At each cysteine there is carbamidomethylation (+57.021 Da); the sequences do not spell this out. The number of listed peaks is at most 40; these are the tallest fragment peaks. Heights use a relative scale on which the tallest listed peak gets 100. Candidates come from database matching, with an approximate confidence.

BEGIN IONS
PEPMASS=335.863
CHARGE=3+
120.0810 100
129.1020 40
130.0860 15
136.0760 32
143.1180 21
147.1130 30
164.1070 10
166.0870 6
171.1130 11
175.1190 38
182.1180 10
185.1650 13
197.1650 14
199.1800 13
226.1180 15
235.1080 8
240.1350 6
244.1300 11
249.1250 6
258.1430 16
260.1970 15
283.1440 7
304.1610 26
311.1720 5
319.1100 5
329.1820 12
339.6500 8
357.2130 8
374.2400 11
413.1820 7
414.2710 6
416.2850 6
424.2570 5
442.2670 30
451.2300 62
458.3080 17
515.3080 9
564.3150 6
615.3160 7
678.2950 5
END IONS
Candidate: KEALLFER (prob. 99%)
Chemical formula: C46H76N12O13
Calculated mass: 1004.5655 Da
Explained intensity: 49%
From protein: Small ribosomal subunit protein uS2 (rpsB, Q2SWZ8)
Species: Burkholderia thailandensis
Precursor neutral mass: 1004.567 Da
Residues whose order the peaks leave open: K1-E2
Labelled peaks: y1+ = 175.1190 | y2+ = 304.1610 | y3+ = 451.2300 | y3++ = 226.1180 | y4+ = 564.3150 | b2+ = 258.1430 | b3+ = 329.1820 | b4+ = 442.2670 | b2-H2O+ = 240.1350 | b3-H2O+ = 311.1720 | b4-H2O+ = 424.2570 | a4+ = 414.2710 | Imm-F = 120.0810

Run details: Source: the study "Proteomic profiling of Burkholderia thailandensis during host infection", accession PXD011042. The study covers Homo sapiens and Burkholderia thailandensis. The study applies BONCAT labelling (azidonorleucine incorporated through an engineered methionyl-tRNA synthetase, then biotin click chemistry and streptavidin enrichment) to Burkholderia thailandensis. It profiles the bacterial proteome during infection of A549 human lung epithelial cells and compares it with bacterial monoculture in LB. Input lysates and enriched eluates were analysed, with three biological replicates per condition for the quantitative comparison. Click reaction with biotin-alkyne and streptavidin enrichment; short SDS-PAGE lane cut into 10 bands, in-gel trypsin digestion; nanoLC C18 coupled to Q Exactive, data-dependent top-15, label-free spectral counting. Sample conditions: extract: total lysate (input); fraction: gel band 10. The peptides come from proteins digested with trypsin. Instrument used: Q Exactive.